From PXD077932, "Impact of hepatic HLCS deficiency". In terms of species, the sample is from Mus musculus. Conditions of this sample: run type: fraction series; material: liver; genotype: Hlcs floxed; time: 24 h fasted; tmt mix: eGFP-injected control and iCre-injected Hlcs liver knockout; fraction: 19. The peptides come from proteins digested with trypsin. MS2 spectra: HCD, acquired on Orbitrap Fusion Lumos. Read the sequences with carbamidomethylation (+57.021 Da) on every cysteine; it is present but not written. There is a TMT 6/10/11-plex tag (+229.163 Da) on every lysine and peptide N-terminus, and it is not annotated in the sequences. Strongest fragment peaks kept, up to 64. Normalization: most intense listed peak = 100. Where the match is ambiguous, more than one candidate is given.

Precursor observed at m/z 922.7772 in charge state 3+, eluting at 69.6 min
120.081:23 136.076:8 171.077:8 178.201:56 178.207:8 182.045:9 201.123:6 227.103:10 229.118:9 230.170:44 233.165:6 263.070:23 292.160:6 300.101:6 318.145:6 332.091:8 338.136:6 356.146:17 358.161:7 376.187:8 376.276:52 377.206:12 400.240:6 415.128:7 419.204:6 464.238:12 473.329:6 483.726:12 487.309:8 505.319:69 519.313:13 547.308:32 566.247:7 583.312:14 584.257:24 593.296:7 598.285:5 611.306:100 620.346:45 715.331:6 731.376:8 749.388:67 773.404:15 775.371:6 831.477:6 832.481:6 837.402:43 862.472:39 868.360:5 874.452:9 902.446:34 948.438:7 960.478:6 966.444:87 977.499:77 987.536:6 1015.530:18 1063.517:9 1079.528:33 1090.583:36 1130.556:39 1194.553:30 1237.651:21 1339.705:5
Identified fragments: 376.276: y1, 505.319: y2, 620.346: y3, 749.388: y4, 862.472: y5, 977.499: y6, 1090.583: y7, 1237.651: y8, 377.206: b1, 464.238: b2, 611.306: b3, 837.402: b5, 966.444: b6, 1079.528: b7, 1194.553: b8, 487.309: y2-H2O, 731.376: y4-H2O, 960.478: y6-NH3, 400.240: b2-CH4SO, 547.308: b3-CH4SO, 593.296: b3-H2O, 773.404: b5-CH4SO, 902.446: b6-CH4SO, 948.438: b6-H2O, 1015.530: b7-CH4SO, 1130.556: b8-CH4SO, 583.312: a3, 201.123: int LD-CO, 227.103: int PE, 229.118: int LD, 263.070: int DM(+15.99), 338.136: int PEE-H2O, 356.146: int PEE, 358.161: int ELD, 376.187: int FID, 584.257: int PEELD, 120.081: F immonium, 230.170: whole tag
Match: M(+15.99)SFPEELDM(+15.99)STFIDIEDEK
Certainty: near certain
Lower-ranked matches: n/a
Molecular formula: C115[13C]8H190N22[15N]2O43S2; Theoretical neutral mass: 2765.3069 Da; Mass error: +1.0 ppm; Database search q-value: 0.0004; Source protein: Ubiquitin carboxyl-terminal hydrolase 47 (Usp47, Q8BY87); Location: 409-427; Species: Mus musculus; Precursor neutral mass: 2765.310 Da; Stretches of unproven order: P4-E5, M9-T11